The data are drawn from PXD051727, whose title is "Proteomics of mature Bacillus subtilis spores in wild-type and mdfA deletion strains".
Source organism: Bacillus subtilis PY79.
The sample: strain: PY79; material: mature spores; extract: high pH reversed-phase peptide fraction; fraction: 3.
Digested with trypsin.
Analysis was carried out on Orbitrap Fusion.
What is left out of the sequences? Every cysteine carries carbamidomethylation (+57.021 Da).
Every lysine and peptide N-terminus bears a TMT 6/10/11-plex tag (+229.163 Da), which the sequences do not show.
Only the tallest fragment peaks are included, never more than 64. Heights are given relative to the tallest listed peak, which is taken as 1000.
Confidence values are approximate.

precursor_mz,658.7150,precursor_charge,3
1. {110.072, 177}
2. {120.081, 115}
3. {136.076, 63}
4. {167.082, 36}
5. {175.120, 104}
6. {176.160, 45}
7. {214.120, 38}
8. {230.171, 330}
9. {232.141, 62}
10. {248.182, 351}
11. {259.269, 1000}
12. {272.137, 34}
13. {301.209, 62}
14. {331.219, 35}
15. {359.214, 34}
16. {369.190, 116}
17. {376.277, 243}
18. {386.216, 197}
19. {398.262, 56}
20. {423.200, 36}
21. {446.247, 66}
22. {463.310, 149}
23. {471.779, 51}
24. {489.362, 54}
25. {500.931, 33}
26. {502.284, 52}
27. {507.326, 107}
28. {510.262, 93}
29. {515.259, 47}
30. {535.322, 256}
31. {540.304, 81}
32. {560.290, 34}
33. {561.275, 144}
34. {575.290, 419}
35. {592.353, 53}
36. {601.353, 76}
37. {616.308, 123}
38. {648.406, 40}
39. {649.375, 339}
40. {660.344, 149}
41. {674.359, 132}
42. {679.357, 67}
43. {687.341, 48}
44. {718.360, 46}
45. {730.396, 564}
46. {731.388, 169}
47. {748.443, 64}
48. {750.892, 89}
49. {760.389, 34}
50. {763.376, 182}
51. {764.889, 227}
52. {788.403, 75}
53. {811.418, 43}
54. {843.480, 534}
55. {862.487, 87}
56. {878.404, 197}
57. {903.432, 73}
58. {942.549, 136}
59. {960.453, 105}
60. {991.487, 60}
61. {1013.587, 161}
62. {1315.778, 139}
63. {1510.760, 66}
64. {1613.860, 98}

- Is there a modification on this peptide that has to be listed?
  No modifications to list.

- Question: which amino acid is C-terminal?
  That is lysine (K).

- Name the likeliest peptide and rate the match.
  SQGVEIVAVNVGESK
Match probability: 99%
Other possibilities: n/a

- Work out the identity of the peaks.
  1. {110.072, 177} [?]
2. {120.081, 115} [?]
3. {136.076, 63} [?]
4. {167.082, 36} [?]
5. {175.120, 104} [?]
6. {176.160, 45} [?]
7. {214.120, 38} [?]
8. {230.171, 330} [whole tag]
9. {232.141, 62} [?]
10. {248.182, 351} [?]
11. {259.269, 1000} [?]
12. {272.137, 34} [?]
13. {301.209, 62} [?]
14. {331.219, 35} [?]
15. {359.214, 34} [?]
16. {369.190, 116} [?]
17. {376.277, 243} [y1]
18. {386.216, 197} [?]
19. {398.262, 56} [?]
20. {423.200, 36} [?]
21. {446.247, 66} [?]
22. {463.310, 149} [y2]
23. {471.779, 51} [?]
24. {489.362, 54} [?]
25. {500.931, 33} [?]
26. {502.284, 52} [b3]
27. {507.326, 107} [?]
28. {510.262, 93} [?]
29. {515.259, 47} [?]
30. {535.322, 256} [?]
31. {540.304, 81} [?]
32. {560.290, 34} [?]
33. {561.275, 144} [?]
34. {575.290, 419} [?]
35. {592.353, 53} [y3]
36. {601.353, 76} [b4]
37. {616.308, 123} [?]
38. {648.406, 40} [?]
39. {649.375, 339} [y4]
40. {660.344, 149} [?]
41. {674.359, 132} [?]
42. {679.357, 67} [?]
43. {687.341, 48} [?]
44. {718.360, 46} [?]
45. {730.396, 564} [b5]
46. {731.388, 169} [?]
47. {748.443, 64} [y5]
48. {750.892, 89} [?]
49. {760.389, 34} [?]
50. {763.376, 182} [?]
51. {764.889, 227} [?]
52. {788.403, 75} [?]
53. {811.418, 43} [?]
54. {843.480, 534} [b6]
55. {862.487, 87} [y6]
56. {878.404, 197} [?]
57. {903.432, 73} [?]
58. {942.549, 136} [b7]
59. {960.453, 105} [?]
60. {991.487, 60} [?]
61. {1013.587, 161} [b8]
62. {1315.778, 139} [?]
63. {1510.760, 66} [?]
64. {1613.860, 98} [?]

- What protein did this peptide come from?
  Thiol-disulfide oxidoreductase ResA (resA, P35160), residues 93 to 107.